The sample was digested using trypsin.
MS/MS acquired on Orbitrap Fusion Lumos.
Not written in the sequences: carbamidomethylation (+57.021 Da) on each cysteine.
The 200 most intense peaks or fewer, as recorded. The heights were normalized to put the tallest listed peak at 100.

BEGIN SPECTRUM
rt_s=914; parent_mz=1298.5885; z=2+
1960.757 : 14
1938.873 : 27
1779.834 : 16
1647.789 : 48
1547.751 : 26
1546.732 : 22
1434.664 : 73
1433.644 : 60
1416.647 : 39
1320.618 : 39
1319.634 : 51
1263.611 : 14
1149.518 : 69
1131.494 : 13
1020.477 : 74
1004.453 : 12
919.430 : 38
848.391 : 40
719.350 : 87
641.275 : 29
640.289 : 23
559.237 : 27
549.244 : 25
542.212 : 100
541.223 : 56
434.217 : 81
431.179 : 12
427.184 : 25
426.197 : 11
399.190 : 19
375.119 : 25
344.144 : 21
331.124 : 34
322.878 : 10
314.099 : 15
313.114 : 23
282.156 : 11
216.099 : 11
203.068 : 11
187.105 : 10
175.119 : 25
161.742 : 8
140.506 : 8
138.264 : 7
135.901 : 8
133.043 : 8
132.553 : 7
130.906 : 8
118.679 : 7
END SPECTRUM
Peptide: QSDLDVCMTINGLETAEGLDCVR
How sure: 99%
Elemental formula: C104H174N30O41S3; Theoretical neutral mass: 2595.1615 Da; Precursor error: +0.4 ppm; Cleavages seen: 14 of 22; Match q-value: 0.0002
Explained peaks: y1 175.119; y3 434.217; y4 549.244; y6 719.350; y7 848.391; y8 919.430; y9 1020.477; y10 1149.518; y12 1319.634; y15 1647.789; y17 1938.873; b2 216.099; b3 331.124; b5 559.237; y13-NH3 1416.647; b3-H2O 313.114; b3-NH3 314.099; b4-H2O 426.197; b4-NH3 427.184; b5-H2O 541.223; b5-NH3 542.212; b6-H2O 640.289; b6-NH3 641.275; int SD 203.068; int DLD 344.144; int SDLD 431.179; imm. C(cam) 133.043